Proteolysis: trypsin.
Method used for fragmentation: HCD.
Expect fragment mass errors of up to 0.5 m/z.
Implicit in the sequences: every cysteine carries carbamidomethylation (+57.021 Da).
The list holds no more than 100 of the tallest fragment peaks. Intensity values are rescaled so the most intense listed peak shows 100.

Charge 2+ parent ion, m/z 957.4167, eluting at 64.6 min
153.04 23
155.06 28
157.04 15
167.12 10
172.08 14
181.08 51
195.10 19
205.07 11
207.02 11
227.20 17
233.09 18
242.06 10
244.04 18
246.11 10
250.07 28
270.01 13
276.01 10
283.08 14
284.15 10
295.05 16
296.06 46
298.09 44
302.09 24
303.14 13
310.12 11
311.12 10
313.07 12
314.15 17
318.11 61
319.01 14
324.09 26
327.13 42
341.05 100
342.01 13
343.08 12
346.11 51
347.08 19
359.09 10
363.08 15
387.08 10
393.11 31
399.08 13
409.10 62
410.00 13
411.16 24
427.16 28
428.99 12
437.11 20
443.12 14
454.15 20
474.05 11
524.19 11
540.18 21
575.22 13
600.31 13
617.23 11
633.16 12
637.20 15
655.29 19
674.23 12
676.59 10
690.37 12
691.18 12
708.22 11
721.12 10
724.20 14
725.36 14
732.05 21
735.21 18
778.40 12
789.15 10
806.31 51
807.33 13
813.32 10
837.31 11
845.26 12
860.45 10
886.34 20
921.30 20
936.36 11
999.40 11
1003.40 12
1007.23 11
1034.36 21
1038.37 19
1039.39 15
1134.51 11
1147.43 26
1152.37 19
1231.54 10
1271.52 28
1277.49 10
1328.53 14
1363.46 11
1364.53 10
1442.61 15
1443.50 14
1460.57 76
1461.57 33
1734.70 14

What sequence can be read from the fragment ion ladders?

The precursor ion (m/z 957.4167, charge 2+) has a neutral mass of 1912.819 Da.

The y series is read from the C-terminus and starts from water plus a proton (19.018):
y ion 327.13: +308.11 = an unread stretch
y ion 474.05: +146.92 = F
y ion 575.22: +101.17 = T
y ion 735.21: +159.99 = C(+57.02)
y ion 806.31: +71.10 = A
y ion 921.30: +114.99 = D
y ion 1034.36: +113.06 = L/I
y ion 1147.43: +113.07 = L/I
y ion 1363.46: +216.03 = a gap, perhaps D + T, or E + S
y ion 1460.57: +97.11 = P
Final y -> MH+: 453.26 = an unread stretch

The b series is read from the N-terminus and starts from a proton (1.007):
b ion 181.08: +180.07 = an unread stretch
b ion 341.05: +159.97 = C(+57.02)
b ion 454.15: +113.10 = L/I

Sequence with mass gaps: <180.07>CLP<216.03>LLDACTF<308.11>. L stands for leucine or isoleucine, which have the same mass.

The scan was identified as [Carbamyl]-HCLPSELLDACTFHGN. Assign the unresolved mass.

180.07: [Carbamyl]-H, 180.065 by calculation
216.03: SE, 216.075 by calculation
308.11: HGN, 308.123 by calculation
Peptide mass: 1912.820 Da (calculated).

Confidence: 0.90
What each peak is: 153.04 is a1 | 172.08 is y2-H2O | 181.08 is b1 | 310.12 is y3-NH3 | 313.07 is a2 | 327.13 is y3 | 341.05 is b2 | 454.15 is b3 | 474.05 is y4 | 575.22 is y5 | 735.21 is y6 | 806.31 is y7 | 807.33 is y7 M+1 | 921.30 is y8 | 1034.36 is y9 | 1147.43 is y10 | 1363.46 is y12 | 1364.53 is y12 M+1 | 1442.61 is y13-H2O | 1443.50 is y13-H2O M+1 | 1460.57 is y13 | 1461.57 is y13 M+1